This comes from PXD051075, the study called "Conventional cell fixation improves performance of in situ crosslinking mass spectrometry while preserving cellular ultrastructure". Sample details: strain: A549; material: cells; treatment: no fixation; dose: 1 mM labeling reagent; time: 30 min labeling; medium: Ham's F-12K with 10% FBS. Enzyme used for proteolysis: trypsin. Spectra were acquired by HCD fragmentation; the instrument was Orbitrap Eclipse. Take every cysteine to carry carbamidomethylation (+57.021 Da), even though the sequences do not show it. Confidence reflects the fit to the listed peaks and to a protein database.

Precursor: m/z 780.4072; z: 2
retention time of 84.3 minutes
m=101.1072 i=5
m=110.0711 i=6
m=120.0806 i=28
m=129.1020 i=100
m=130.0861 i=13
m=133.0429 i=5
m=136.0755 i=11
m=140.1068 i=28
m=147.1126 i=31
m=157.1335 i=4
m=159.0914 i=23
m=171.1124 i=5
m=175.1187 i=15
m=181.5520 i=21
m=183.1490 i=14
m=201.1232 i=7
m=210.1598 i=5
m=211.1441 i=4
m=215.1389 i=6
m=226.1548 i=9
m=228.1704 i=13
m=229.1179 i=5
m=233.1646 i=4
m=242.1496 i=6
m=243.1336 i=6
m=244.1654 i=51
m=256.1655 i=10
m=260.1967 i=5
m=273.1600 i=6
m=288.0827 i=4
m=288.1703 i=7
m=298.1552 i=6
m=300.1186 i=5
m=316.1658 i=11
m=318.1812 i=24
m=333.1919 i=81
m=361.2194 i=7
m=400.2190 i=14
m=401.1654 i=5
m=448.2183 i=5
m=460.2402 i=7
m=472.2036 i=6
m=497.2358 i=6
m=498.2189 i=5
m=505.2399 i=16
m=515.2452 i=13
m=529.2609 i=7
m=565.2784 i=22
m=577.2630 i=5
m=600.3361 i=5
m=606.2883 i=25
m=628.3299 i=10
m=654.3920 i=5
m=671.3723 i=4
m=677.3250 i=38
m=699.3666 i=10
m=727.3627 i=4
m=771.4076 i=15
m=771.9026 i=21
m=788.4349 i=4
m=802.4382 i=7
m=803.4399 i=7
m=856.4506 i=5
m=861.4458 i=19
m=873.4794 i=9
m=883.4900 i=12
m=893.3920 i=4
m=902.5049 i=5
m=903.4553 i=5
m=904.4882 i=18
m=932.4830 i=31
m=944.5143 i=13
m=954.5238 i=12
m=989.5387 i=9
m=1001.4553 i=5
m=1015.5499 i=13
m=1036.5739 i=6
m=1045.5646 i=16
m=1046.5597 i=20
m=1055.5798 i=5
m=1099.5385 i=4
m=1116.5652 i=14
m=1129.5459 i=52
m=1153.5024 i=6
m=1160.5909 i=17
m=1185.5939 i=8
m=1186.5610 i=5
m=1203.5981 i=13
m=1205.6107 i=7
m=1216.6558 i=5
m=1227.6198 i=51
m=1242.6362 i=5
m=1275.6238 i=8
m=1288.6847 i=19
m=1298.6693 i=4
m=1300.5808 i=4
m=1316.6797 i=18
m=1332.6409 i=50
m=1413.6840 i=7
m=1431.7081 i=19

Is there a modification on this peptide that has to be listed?
Yes. Modification entry: propionylation on K8.

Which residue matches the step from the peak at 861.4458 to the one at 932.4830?
Peak-to-peak difference 71.0372; matches alanine (A), residue mass 71.0371.

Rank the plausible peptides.
  KVGDDIAK(+56.03)ATGDWK (0.90)

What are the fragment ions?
[(101.1072, "a1"), (129.1020, "y1-18"), (130.0861, "y1-17"), (147.1126, "y1"), (159.0914, "immonium W"), (201.1232, "int DI-28"), (210.1598, "b2-18"), (211.1441, "b2-17"), (228.1704, "b2"), (229.1179, "int DI"), (256.1655, "int AK(+56.03)"), (288.0827, "int GDD"), (316.1658, "y2-17"), (333.1919, "y2"), (400.2190, "b4"), (401.1654, "int GDDI"), (448.2183, "y3"), (497.2358, "b5-18"), (498.2189, "b5-17"), (505.2399, "y4"), (515.2452, "b5"), (600.3361, "a6"), (606.2883, "y5"), (628.3299, "b6"), (671.3723, "a7"), (677.3250, "y6"), (699.3666, "b7"), (771.4076, "prec-18^2+"), (771.9026, "prec-18^2+ M+1"), (861.4458, "y7"), (883.4900, "b8"), (932.4830, "y8"), (954.5238, "b9"), (1045.5646, "y9"), (1046.5597, "y9 M+1"), (1055.5798, "b10"), (1160.5909, "y10"), (1227.6198, "b12"), (1275.6238, "y11"), (1332.6409, "y12"), (1431.7081, "y13")]